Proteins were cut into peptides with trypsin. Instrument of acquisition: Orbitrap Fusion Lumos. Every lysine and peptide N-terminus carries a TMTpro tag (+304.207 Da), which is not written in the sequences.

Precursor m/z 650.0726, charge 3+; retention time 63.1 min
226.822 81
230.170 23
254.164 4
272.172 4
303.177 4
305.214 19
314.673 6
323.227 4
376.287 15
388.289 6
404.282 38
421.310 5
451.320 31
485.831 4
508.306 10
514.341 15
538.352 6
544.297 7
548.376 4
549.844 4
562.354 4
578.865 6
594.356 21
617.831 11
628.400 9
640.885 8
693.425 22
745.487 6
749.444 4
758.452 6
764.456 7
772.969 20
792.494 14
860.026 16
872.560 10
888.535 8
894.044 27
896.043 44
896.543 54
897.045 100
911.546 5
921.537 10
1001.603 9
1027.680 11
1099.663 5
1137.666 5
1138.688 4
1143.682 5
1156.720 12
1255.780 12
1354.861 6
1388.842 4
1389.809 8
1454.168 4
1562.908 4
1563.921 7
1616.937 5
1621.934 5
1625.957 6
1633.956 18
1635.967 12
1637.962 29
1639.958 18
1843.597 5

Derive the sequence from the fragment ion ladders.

The 3+ precursor ion, m/z 650.0726, has neutral mass 1947.196 Da.

y series from the C-terminal end, starting value H2O + H+ (19.018):
y1 451.320: +432.302 = K(+304.21)
y? 1027.680: +576.360 = residues not identified by this step
y? 1156.720: +129.040 = E
y? 1255.780: +99.060 = V
y? 1354.861: +99.081 = V
Beyond the last y ion, up to the whole peptide (MH+): 593.34 = residues not identified by this step

Starting from a proton (1.007), the b series reads from the N-terminus:
b1 404.282: +403.275 = V with the terminal +304.21
b2 594.356: +190.074 = W(+3.99)
b3 693.425: +99.069 = V
b4 792.494: +99.069 = V
b5 921.537: +129.043 = E

The steps fix VW[Trp->Kynurenin]VVE[gap 576.360]K, where a mass stands for residues that they leave open.

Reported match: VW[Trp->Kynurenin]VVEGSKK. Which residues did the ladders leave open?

The gap of 576.360 is GSK[TMTpro], calculated 576.356.
Total: 1947.197 Da calculated, 1947.196 Da from the precursor.

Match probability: 90%
Marked peaks:
- cleaved tag, 305.214
- a1, 376.287
- b1, 404.282
- y1, 451.320
- y3 2+, 485.831
- y4 2+, 514.341
- y5 2+, 578.865
- b2, 594.356
- y6 2+, 628.400
- b3, 693.425
- b8 2+, 749.444
- y8-NH3 2+, 764.456
- y8 2+, 772.969
- b4, 792.494
- b5, 921.537
- y4, 1027.680
- y5, 1156.720
- y6, 1255.780
- y7, 1354.861